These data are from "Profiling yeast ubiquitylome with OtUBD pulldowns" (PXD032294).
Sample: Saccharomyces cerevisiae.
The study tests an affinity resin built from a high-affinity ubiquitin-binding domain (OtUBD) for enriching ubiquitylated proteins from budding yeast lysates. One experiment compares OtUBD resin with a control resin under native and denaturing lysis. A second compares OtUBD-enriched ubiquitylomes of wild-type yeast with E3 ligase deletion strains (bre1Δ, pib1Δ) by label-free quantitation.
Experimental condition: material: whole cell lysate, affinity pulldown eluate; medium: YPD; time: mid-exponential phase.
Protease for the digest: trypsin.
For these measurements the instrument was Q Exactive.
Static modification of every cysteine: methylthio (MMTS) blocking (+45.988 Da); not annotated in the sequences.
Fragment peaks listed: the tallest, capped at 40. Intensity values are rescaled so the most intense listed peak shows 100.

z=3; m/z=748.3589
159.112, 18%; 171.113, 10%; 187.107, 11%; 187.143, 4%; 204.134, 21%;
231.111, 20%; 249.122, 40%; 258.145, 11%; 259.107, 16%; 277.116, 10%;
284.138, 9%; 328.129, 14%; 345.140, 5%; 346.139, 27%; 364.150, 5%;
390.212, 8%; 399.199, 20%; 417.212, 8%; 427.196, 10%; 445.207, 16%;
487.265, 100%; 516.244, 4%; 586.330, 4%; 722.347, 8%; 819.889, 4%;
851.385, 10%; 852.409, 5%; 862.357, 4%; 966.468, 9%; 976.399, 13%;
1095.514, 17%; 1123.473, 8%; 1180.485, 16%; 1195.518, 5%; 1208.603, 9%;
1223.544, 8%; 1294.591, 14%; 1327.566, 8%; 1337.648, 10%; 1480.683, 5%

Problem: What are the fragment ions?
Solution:
internal-VA 171.113
y2-NH3 187.107
y2 204.134
a2 249.122
internal-SVA 258.145
b2-H2O 259.107
b2 277.116
internal-PW 284.138
internal-AASD 345.140
b3-H2O 346.139
b3 364.150
y3 390.212
b4-H2O 445.207
y4 487.265
b5-H2O 516.244
y5 586.330
y14++ 819.889
y8 966.468
y9 1095.514
y10 1208.603
y11 1337.648

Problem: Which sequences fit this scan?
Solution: EFSVAASDVELENEHVPWGK - 99%